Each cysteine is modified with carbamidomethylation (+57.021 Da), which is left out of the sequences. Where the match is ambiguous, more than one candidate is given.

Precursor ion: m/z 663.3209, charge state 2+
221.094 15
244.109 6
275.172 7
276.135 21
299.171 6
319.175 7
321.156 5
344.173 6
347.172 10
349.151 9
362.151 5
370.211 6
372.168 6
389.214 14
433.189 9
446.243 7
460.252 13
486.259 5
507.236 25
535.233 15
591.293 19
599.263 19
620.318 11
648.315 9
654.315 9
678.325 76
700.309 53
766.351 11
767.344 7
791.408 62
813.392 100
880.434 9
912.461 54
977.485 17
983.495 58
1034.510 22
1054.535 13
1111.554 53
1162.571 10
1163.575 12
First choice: YGAGWLSMANAGK [confident, 99%]
Mods: none | Share of listed intensity explained: 43% | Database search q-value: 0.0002 | Peptide ends: one end was not made by the enzyme | Order not shown by the fragments: A11-K13
Fragment ions:
221.094 15 b2
244.109 6 ?
275.172 7 y3
276.135 21 ?
299.171 6 ?
319.175 7 ?
321.156 5 a4
344.173 6 ?
347.172 10 ?
349.151 9 b4
362.151 5 ?
370.211 6 ?
372.168 6 int(GAGW)
389.214 14 y4
433.189 9 ?
446.243 7 ?
460.252 13 y5
486.259 5 ?
507.236 25 a5
535.233 15 b5
591.293 19 y6
599.263 19 ?
620.318 11 a6
648.315 9 b6
654.315 9 p-H2O++
678.325 76 y7
700.309 53 ?
766.351 11 ?
767.344 7 ?
791.408 62 y8
813.392 100 ?
880.434 9 ?
912.461 54 ?
977.485 17 y9
983.495 58 ?
1034.510 22 y10
1054.535 13 ?
1111.554 53 ?
1162.571 10 y12
1163.575 12 y12 M+1

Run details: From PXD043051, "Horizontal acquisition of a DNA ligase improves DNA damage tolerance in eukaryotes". Species sampled: Adineta vaga. Sample details: material: whole animal soluble protein extract. Enzyme used for proteolysis: trypsin. Acquired on timsTOF Pro.